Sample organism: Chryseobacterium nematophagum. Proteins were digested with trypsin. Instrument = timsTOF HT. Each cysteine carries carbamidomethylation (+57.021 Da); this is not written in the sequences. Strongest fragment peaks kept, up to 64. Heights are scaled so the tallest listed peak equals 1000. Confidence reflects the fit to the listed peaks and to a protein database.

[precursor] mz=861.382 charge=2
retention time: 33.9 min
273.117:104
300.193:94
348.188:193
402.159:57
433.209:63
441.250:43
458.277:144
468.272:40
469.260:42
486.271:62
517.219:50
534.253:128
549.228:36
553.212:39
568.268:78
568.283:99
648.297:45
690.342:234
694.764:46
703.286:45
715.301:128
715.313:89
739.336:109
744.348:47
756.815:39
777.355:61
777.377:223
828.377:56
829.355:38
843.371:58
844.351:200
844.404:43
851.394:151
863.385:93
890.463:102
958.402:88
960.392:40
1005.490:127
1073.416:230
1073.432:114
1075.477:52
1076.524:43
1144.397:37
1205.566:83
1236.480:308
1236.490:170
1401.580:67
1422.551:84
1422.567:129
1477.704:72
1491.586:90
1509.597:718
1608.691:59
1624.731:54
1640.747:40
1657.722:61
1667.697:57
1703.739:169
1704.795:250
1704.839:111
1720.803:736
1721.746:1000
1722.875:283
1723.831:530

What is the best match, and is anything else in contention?
LVSWYDNEM(+15.99)GYSNK
Estimated probability: 0.99

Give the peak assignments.
348.19 y3, 568.27 y5, 715.31 y6, 844.35 y7, 958.40 y8, 1073.42 y9, 1236.48 y10, 1422.57 y11, 1509.60 y12, 1608.69 y13, 300.19 b3, 486.27 b4, 1491.59 y12-H2O, 458.28 a4, 1721.75 prec

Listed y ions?
y3, y5, y6, y7, y8, y9, y10, y11, y12 and y13.

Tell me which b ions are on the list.
b3 and b4.

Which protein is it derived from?
Glyceraldehyde-3-phosphate dehydrogenase (gap, A0A3M7L5I1), residues 310 to 323.